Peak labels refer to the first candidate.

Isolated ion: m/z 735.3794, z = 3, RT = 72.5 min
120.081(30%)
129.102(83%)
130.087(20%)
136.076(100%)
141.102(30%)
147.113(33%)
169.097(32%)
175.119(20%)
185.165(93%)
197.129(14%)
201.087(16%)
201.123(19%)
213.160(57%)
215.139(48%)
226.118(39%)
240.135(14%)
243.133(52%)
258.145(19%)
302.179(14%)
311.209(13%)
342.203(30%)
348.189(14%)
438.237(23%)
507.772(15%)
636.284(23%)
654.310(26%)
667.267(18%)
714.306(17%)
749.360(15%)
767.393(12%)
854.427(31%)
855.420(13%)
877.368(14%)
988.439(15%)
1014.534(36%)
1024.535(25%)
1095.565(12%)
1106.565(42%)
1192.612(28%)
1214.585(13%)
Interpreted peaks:
| m/z | ion |
|---|---|
| 147.113 | y1 +K |
| 348.189 | y3 +SN |
| 749.360 | y6 +LC[Carbamidomethyl]Q |
| 1106.565 | y9 +PFL |
| 213.160 | b2 +VL |
| 342.203 | b3 +E |
| 129.102 | y1-H2O |
| 130.087 | y1-NH3 |
| 185.165 | a2 |
| 120.081 | imm F |
Leading candidate: VLELAEEGEKPFLLC[Carbamidomethyl]QSNK [0.90]
Mods: carbamidomethylation on C15; Formula: C97H158N24O32S; Calculated monoisotopic mass: 2203.1195 Da; Precursor mass error: -1.4 ppm; Share of listed intensity explained: 36%; Bond coverage: 6 of 18; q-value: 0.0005; Protein match: F-actin-capping protein subunit beta (PTTT1_LOCUS2610, A0A8J9SUW4); Precursor neutral mass: 2203.116 Da; Order not shown by the fragments: V1-L2, L4-K10, P11-L13, L14-Q16, S17-N18

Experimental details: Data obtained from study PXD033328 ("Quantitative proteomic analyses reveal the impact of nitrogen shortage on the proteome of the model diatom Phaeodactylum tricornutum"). Species: Phaeodactylum tricornutum. Conditions of this sample: strain: Pt1 CCMP2561; material: cells; time: 7 days. Peptides were generated by digestion with trypsin. Peptides were fragmented with HCD and the spectra were recorded on Q Exactive HF.